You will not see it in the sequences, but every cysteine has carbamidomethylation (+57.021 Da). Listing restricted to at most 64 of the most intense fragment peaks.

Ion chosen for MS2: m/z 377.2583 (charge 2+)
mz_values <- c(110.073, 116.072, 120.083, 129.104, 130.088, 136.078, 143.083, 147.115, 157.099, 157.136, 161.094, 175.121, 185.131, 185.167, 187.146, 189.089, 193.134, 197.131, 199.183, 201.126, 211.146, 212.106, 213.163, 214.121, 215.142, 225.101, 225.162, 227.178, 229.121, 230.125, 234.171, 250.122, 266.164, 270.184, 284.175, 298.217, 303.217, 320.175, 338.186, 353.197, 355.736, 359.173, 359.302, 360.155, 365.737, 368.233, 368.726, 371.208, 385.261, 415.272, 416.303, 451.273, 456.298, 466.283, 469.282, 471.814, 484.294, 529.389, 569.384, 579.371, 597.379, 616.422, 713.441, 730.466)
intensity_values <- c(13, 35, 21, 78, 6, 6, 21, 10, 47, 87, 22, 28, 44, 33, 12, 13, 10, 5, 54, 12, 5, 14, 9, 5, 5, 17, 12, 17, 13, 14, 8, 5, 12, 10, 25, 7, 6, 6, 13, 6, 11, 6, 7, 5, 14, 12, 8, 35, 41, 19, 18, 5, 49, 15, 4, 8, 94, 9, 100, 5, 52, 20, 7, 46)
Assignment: ALLAPIR
Reliability: 0.90
Alternative assignments: none
Modified residues: none
Share of listed intensity explained: 27%
Cleavages seen: 4 of 6
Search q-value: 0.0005
Neutral mass: 752.502 Da
Explained peaks:
175.121  y1 +R
385.261  y3 +PI
456.298  y4 +A
569.384  y5 +L
185.131  b2 +AL
298.217  b3 +L
368.233  y3-NH3
157.136  a2
Likely co-fragmented peptide: STLVNSILKR [z=3] - b2 189.089, y2 303.217, y3 416.303, y4 529.389, y5 616.422, y6 730.466

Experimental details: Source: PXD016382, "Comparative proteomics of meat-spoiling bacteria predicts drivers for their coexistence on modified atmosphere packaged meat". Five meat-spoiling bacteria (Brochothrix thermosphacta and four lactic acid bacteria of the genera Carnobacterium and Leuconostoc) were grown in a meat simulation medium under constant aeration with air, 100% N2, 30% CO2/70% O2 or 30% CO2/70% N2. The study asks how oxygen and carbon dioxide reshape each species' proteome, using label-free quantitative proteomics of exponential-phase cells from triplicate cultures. Sample details: material: bacterial cells; medium: meat simulation medium; time: exponential growth phase. Protease: trypsin. These are HCD spectra acquired on Q Exactive HF-X.